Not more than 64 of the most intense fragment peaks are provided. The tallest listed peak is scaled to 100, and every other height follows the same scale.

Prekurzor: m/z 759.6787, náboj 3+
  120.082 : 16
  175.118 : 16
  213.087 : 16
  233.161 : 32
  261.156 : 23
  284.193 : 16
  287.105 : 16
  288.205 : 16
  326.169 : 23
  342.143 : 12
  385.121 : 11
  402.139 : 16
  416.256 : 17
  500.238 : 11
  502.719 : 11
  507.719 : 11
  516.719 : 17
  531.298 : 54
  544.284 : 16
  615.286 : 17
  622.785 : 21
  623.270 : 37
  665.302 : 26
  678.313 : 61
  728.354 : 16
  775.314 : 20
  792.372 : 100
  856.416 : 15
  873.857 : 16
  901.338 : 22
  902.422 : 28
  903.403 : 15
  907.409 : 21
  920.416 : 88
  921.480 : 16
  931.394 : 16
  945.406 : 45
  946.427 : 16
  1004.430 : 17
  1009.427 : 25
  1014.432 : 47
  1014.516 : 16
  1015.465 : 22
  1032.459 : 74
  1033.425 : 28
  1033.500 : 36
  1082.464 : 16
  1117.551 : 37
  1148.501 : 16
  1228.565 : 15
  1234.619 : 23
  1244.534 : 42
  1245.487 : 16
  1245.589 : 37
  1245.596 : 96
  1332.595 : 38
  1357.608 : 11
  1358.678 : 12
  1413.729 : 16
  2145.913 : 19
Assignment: IFC(+57.02)C(+57.02)HGGLSPDLQNM(+15.99)DQIR 0.99
Mods: carbamidomethylation on C3, carbamidomethylation on C4 and oxidation on M15
Elemental formula: C94H149N29O31S3
Calculated monoisotopic mass: 2276.0136 Da
Bond coverage: 13 of 18
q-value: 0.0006
Organism: Opisthorchis viverrini
Precursor neutral mass: 2276.014 Da
Residues the ladder does not order: C3-G6, G7-L8, P10-D11
Peak annotations: y1 175.118; y2 288.205; y3 416.256; y4 531.298; y5 678.313; y6 792.372; y7 920.416; y8 1033.500; y10 1245.589; y11 1332.595; y18^2 1082.464; b2 261.156; b6 775.314; b8 945.406; b9 1032.459; b9^2 516.719; b11 1244.534; b12 1357.608; b15^2 873.857; b16^2 931.394; y7-H2O 902.422; y7-NH3 903.403; y10-NH3 1228.565; y18-H2O 2145.913; b9-H2O 1014.432; b9-H2O^2 507.719; a2 233.161; int PD 213.087; int PDL 326.169; imm. F 120.082

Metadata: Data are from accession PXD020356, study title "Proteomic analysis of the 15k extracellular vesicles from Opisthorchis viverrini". Sample origin: Opisthorchis viverrini. 15k EVs trypsin-shaved for surface peptides; sonicated to release cargo; pellet solubilised in Triton X-100/SDS for membrane proteins; SDS-PAGE in-gel digestion; Zip-Tip desalting; nanoLC C18 3-40% acetonitrile gradient; TripleTOF 6600 positive-mode IDA. Digestion enzyme: trypsin. Instrument = TripleTOF 6600.